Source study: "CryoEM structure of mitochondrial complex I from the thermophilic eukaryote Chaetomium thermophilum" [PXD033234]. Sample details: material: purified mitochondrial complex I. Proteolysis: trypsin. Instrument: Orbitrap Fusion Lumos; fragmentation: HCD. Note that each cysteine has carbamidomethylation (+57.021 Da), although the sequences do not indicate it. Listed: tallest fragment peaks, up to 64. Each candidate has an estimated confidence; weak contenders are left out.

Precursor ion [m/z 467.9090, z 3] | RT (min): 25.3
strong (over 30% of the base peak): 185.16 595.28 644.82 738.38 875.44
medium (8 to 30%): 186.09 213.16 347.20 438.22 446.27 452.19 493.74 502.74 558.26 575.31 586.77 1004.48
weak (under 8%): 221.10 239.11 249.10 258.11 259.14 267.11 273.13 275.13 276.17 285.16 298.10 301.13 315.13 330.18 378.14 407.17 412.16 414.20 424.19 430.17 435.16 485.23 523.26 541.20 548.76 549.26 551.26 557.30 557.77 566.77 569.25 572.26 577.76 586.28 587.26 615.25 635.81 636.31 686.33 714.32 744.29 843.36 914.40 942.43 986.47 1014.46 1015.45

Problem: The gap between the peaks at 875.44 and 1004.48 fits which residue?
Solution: That is a gap of 129.04, so it matches glutamate (E) (residue mass 129.04).

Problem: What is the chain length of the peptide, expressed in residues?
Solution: A total of 12 residues.

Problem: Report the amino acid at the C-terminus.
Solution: It is arginine (R).

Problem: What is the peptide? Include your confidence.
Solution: {"IVGQEHYEVATR": "almost certain"}

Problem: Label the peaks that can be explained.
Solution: [(185.16, "a2"), (186.09, "internal GQ"), (213.16, "b2"), (239.11, "internal EH-CO"), (249.10, "internal EH-H2O"), (258.11, "internal QE"), (259.14, "y2-NH3"), (267.11, "internal EH"), (273.13, "internal HY-CO"), (276.17, "y2"), (285.16, "internal VGQ"), (301.13, "internal HY"), (315.13, "internal GQE"), (330.18, "y3-NH3"), (347.20, "y3"), (412.16, "internal EHY-H2O"), (414.20, "internal VGQE"), (430.17, "internal EHY"), (438.22, "y7(2+)"), (446.27, "y4"), (452.19, "internal GQEH"), (493.74, "y8-H2O(2+)"), (502.74, "y8(2+)"), (557.30, "y5-H2O"), (557.77, "y9-H2O(2+)"), (558.26, "y9-NH3(2+)"), (566.77, "y9(2+)"), (575.31, "y5"), (586.28, "y10-H2O(2+)"), (586.77, "y10-NH3(2+)"), (595.28, "y10(2+)"), (635.81, "y11-H2O(2+)"), (636.31, "y11-NH3(2+)"), (644.82, "y11(2+)"), (738.38, "y6"), (875.44, "y7"), (986.47, "y8-H2O"), (1004.48, "y8")]